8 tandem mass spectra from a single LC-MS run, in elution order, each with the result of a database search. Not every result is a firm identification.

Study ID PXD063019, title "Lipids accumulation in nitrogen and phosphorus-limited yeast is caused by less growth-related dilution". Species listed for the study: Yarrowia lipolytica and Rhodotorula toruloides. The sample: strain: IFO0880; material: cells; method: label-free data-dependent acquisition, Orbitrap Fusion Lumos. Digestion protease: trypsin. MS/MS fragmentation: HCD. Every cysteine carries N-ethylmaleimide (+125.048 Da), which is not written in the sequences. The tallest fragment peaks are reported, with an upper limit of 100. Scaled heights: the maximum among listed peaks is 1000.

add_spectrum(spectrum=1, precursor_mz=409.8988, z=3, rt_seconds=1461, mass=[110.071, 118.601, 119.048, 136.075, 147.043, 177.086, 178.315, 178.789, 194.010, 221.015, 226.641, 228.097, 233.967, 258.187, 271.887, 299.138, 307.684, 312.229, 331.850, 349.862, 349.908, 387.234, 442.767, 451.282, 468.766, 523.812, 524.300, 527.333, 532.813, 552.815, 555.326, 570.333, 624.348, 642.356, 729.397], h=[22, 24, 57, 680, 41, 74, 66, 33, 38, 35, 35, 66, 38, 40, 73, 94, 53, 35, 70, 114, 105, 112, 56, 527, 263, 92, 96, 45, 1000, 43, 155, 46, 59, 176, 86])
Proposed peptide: YYTRELRVK 45%
Annotation: {"y4^2": 258.187, "y7^2": 451.282, "y8^2": 532.813, "y7-17^2": 442.767, "y8-18^2": 523.812, "y8-17^2": 524.300, "a2": 299.138, "immonium Y": 136.075}

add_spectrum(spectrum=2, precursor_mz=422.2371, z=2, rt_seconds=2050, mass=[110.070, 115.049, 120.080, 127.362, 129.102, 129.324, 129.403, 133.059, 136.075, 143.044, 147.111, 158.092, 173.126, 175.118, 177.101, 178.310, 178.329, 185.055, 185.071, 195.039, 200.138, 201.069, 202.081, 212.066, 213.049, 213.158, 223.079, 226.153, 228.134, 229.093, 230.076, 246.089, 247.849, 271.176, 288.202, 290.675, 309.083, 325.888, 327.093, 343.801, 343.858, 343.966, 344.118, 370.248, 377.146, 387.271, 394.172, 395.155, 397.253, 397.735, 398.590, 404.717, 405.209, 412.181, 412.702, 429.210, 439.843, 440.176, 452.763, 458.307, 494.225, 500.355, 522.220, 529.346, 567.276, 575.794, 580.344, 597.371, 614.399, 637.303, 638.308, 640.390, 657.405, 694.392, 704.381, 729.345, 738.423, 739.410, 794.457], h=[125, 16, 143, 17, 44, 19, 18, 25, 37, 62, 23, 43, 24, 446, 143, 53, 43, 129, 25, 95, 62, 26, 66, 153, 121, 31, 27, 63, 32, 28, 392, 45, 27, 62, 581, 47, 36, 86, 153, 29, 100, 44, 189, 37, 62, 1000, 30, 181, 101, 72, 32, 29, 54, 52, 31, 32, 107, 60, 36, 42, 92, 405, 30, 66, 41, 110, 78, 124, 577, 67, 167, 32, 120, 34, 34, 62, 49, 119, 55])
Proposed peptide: DNNIVIR 85%
Annotation: {"y1": 175.118, "y2": 288.202, "y3": 387.271, "y4": 500.355, "y5": 614.399, "b2": 230.076, "b3": 344.118, "y1-17": 158.092, "y2-17": 271.176, "y3-17": 370.248, "y5-17": 597.371, "b2-18": 212.066, "b2-17": 213.049, "b3-17": 327.093, "b4-17": 440.176, "a2": 202.081, "internal NI-28": 200.138, "internal IV": 213.158, "internal NI": 228.134, "internal NN": 229.093}

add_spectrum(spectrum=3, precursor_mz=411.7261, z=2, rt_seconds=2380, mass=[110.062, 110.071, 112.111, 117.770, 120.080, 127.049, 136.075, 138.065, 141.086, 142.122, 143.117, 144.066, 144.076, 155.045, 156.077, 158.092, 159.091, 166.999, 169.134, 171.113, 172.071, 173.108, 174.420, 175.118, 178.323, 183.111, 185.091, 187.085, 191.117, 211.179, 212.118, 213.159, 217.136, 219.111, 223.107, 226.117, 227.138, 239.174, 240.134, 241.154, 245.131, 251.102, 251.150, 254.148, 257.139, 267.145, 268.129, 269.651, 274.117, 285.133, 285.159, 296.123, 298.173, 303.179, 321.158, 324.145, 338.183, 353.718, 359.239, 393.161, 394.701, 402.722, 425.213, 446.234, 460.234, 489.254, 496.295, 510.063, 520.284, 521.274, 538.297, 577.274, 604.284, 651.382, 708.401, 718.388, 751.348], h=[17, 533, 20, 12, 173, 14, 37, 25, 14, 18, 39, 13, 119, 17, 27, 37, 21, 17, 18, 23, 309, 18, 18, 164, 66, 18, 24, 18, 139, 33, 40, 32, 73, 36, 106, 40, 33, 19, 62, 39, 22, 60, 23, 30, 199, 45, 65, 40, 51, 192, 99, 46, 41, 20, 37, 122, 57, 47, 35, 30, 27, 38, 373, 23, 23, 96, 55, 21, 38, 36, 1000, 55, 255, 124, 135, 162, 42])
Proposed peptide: NGILSYR 95%
Annotation: {"y1": 175.118, "y2": 338.183, "y3": 425.213, "y4": 538.297, "y4^2": 269.651, "y5": 651.382, "y6": 708.401, "b2": 172.071, "b3": 285.159, "y1-17": 158.092, "y2-17": 321.158, "y4-18": 520.284, "y4-17": 521.274, "b2-17": 155.045, "b3-18": 267.145, "b3-17": 268.129, "a2": 144.076, "precursor-18^2": 402.722, "internal GI-28": 143.117, "internal GI": 171.113, "internal SY-28": 223.107, "internal SY": 251.102, "immonium Y": 136.075}

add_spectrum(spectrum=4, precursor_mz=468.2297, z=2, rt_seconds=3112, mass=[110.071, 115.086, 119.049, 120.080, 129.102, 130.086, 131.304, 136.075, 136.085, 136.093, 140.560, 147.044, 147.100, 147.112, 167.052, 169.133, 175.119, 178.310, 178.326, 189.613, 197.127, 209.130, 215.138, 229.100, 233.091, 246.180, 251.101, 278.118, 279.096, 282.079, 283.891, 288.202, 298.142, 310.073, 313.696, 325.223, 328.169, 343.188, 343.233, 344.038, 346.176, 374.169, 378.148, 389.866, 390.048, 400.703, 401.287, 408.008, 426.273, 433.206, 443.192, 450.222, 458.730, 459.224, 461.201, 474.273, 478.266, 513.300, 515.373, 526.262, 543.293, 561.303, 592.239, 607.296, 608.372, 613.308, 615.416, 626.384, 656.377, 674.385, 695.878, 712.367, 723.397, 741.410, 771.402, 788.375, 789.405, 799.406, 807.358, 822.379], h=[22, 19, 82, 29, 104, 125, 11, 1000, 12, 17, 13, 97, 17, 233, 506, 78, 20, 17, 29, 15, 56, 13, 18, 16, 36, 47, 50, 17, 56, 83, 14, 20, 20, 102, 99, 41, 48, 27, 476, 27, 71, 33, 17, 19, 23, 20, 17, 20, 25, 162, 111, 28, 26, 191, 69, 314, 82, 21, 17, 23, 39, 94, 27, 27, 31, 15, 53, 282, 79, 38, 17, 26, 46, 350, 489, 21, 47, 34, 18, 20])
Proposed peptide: unknown

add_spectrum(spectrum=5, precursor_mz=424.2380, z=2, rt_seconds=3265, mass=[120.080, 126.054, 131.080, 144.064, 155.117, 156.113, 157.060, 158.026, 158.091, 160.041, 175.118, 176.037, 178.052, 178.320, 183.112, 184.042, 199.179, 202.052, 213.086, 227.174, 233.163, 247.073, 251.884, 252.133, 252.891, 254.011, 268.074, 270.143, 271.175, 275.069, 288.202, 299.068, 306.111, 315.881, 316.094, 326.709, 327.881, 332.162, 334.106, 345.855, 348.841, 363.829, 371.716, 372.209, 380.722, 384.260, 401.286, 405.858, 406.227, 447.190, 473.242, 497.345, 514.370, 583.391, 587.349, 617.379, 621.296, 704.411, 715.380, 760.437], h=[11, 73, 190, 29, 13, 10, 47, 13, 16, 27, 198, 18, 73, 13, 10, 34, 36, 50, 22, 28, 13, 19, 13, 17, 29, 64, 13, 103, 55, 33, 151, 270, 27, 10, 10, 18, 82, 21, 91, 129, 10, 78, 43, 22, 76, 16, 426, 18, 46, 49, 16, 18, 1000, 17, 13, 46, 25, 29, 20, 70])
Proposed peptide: MDSLLIR 80%
Annotation: {"y1": 175.118, "y2": 288.202, "y3": 401.286, "y4": 514.370, "b2": 247.073, "b3": 334.106, "b4": 447.190, "y1-17": 158.091, "y2-17": 271.175, "y3-17": 384.260, "y4-17": 497.345, "y5-18": 583.391, "b3-18": 316.094, "a3": 306.111, "internal LL-28": 199.179, "internal LL": 227.174}

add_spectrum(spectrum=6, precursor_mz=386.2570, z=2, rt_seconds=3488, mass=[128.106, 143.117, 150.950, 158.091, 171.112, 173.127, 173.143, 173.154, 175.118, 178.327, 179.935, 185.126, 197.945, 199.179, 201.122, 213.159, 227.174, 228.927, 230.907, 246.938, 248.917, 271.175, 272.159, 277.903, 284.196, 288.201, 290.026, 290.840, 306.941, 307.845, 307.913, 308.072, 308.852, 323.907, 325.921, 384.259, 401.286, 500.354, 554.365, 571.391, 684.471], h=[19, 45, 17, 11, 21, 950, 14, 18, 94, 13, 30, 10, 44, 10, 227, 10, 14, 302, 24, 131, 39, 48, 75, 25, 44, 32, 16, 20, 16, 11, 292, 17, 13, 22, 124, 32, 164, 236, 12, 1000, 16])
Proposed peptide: SLAVLLR 98%
Annotation: {"y1": 175.118, "y2": 288.201, "y3": 401.286, "y4": 500.354, "y5": 571.391, "y6": 684.471, "b2": 201.122, "b3": 272.159, "y1-17": 158.091, "y2-17": 271.175, "y3-17": 384.259, "y5-17": 554.365, "a2": 173.127, "internal AV-28": 143.117, "internal AV": 171.112, "internal LA": 185.126, "internal LL-28": 199.179, "internal VL": 213.159, "internal LL": 227.174, "internal LAV": 284.196}

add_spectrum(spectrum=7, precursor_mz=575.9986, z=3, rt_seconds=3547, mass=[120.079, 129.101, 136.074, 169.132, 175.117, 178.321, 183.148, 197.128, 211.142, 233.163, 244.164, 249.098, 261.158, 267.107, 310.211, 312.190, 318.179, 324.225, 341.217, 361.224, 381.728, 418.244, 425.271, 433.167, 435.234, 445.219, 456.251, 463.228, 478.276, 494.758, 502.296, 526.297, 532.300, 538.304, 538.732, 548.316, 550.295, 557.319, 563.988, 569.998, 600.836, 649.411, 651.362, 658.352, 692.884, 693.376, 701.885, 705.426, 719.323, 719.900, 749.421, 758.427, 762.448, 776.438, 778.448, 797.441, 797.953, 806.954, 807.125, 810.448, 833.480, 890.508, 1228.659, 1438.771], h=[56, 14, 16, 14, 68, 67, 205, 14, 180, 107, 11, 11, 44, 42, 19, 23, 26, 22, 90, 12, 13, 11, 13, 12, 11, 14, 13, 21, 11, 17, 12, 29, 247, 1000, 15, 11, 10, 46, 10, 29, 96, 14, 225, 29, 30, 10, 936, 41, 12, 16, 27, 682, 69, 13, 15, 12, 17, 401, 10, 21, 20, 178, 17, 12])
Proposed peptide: IPLTTSSLVRPSALDR 98%
Annotation: {"y1": 175.117, "y6": 658.352, "y10^2": 557.319, "y11^2": 600.836, "y12^2": 651.362, "y13^2": 701.885, "y14^2": 758.427, "y15^2": 806.954, "y15^3": 538.304, "b2": 211.142, "b3": 324.225, "b4": 425.271, "b15^2": 776.438, "y4-18": 456.251, "y10-18^2": 548.316, "y13-18^2": 692.884, "y13-17^2": 693.376, "y14-18^2": 749.421, "y15-18^2": 797.953, "a2": 183.148, "precursor-18^3": 569.998, "internal PLT": 312.190}

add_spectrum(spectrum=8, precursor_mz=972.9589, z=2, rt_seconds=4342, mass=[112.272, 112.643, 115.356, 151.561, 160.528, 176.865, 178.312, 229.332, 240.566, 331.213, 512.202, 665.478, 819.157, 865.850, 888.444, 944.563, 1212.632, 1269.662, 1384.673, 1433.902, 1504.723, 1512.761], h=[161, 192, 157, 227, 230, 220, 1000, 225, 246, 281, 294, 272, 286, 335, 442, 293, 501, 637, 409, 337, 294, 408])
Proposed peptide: MLGMGADGPQVELNDELR 60%
Annotation: {"y7": 888.444, "y10": 1212.632, "y11": 1269.662, "y12": 1384.673}